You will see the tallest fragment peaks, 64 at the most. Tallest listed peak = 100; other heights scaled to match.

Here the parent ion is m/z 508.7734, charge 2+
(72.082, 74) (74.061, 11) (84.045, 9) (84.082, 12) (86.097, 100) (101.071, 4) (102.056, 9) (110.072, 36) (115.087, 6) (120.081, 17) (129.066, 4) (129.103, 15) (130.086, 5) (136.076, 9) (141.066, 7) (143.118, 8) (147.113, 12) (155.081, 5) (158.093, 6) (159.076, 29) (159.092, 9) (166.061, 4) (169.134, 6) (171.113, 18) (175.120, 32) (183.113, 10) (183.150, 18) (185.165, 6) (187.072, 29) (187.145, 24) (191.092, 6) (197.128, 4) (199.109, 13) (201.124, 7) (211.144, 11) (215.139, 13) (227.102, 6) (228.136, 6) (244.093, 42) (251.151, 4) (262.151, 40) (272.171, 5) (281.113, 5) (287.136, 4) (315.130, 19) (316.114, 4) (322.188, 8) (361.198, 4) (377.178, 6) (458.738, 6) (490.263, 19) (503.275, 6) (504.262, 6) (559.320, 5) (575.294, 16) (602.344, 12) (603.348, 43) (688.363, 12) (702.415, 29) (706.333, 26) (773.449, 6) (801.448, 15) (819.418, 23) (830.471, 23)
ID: DAGAVLLDSR (firm)
PTMs: none; Precursor mass error: +2.4 ppm; Explained intensity: 55%; Cleavages seen: 8 of 9; From protein: Beta-lactamase hydrolase-like protein (blh, A0ABY3Z540); Position in protein: 292-301; Organism: Streptomyces rimosus; Measured neutral mass: 1015.532 Da; Order not fixed by the main ion series: D1-A2
Assignments: immonium V 72.082, immonium L/I 86.097, int(AG-28) 101.071, int(AG) 129.066, int(AV-28) 143.118, y(1)-17 158.093, a(2) 159.076, int(AV) 171.113, y(1) 175.120, b(2) 187.072, int(GAV) 228.136, b(3) 244.093, y(2) 262.151, a(4) 287.136, b(4) 315.130, y(3) 377.178, y(4) 490.263, y(5) 603.348, y(6) 702.415, y(7) 773.449, y(8) 830.471

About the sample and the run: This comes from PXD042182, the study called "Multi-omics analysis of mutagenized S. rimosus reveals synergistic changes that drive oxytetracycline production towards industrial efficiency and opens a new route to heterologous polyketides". Taxonomy: Streptomyces rimosus subsp. rimosus. Sample details: material: cells. The proteins had been digested by trypsin. Recorded on Q Exactive HF. Fragments with a clear isotope pattern were recalculated as singly charged ions.